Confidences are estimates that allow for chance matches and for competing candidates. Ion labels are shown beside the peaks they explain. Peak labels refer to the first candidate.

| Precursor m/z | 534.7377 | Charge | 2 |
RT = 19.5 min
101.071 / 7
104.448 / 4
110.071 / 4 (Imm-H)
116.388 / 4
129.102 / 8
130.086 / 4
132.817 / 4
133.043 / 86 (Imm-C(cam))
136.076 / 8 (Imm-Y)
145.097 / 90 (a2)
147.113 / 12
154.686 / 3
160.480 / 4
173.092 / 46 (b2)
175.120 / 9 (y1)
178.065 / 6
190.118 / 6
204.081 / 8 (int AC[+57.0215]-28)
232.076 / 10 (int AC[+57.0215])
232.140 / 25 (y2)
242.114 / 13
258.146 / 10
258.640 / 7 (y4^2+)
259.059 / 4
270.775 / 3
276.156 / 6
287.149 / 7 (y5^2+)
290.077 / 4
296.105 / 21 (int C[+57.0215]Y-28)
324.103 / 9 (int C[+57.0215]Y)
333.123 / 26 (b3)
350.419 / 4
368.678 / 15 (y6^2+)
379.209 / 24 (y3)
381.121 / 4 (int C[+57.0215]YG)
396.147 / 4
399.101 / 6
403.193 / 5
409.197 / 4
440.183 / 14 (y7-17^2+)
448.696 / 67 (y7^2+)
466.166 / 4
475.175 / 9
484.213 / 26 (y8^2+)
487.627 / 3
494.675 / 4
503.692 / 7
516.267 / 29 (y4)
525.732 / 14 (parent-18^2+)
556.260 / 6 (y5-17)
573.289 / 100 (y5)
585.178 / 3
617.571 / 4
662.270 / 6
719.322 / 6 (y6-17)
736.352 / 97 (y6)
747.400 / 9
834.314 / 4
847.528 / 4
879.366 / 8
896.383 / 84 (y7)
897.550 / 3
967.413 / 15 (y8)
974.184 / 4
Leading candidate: TAC[+57.0215]YGHFGR (99%)
PTMs: carbamidomethylation on C3
Molecular formula: C46H65N15O13S
Share of listed intensity explained: 81%
Bond coverage: 8 of 8
Source protein: S-adenosylmethionine synthase isoform type-1 (Mat1a, Q91X83)
Location: 375-383
Observed mass: 1067.461 Da

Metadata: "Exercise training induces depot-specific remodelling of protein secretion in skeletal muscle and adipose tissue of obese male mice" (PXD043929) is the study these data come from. This one is from Mus musculus. For digestion, trypsin was used.